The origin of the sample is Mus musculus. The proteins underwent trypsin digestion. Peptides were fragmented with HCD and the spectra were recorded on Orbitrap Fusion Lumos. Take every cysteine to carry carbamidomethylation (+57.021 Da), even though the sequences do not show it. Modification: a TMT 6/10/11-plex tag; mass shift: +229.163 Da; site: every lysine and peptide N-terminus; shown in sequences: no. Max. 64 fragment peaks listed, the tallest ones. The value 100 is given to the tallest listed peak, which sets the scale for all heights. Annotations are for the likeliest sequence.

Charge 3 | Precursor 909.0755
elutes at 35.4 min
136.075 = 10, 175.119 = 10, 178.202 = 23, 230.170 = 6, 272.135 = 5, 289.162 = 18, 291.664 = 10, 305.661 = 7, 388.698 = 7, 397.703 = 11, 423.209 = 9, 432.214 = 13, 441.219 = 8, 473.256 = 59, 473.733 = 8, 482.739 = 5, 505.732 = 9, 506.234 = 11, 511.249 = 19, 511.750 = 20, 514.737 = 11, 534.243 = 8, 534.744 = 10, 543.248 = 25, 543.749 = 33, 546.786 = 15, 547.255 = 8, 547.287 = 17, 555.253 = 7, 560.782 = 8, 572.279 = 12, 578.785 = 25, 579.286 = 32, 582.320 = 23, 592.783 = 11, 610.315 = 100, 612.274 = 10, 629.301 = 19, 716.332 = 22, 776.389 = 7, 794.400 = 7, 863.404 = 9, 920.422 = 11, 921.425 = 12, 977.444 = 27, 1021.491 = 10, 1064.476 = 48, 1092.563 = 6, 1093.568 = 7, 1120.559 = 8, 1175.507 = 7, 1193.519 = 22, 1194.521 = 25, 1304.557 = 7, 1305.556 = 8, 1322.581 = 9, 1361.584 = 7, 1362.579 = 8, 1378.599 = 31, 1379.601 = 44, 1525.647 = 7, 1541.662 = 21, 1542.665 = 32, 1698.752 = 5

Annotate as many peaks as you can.
136.075,imm(Y)
175.119,y1
230.170,tag ion
272.135,y2-NH3
289.162,y2
305.661,b3++
388.698,b5-H2O++
397.703,b5++
432.214,b6-H2O++
441.219,b6++
473.256,b2
505.732,b7-H2O++
506.234,b7-H2O++ 13C
514.737,b7++
534.243,b8-H2O++
534.744,b8-H2O++ 13C
543.248,b8++
543.749,b8++ 13C
555.253,y5-NH3
572.279,y5
582.320,a3
592.783,b9++
610.315,b3
612.274,y6-NH3
629.301,y6
716.332,y7
776.389,b5-H2O
794.400,b5
863.404,y8
920.422,y9
921.425,y9 13C
977.444,y10
1021.491,b8-CH4SO
1064.476,y11
1120.559,b9-CH4SO
1175.507,y12-H2O
1193.519,y12
1194.521,y12 13C
1304.557,y13-NH3
1305.556,y13-NH3 13C
1361.584,y14-NH3
1362.579,y14-NH3 13C
1378.599,y14
1379.601,y14 13C
1541.662,y15
1542.665,y15 13C

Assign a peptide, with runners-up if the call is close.
1. QDHPSSM[Oxidation]GVYGQESGGFSGPGENR (prob. 0.99)

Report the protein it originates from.
RNA-binding protein EWS (Ewsr1, Q61545), residues 269 to 292.

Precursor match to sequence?
The mass error is +0.4 ppm, as the calculated m/z is 909.0752.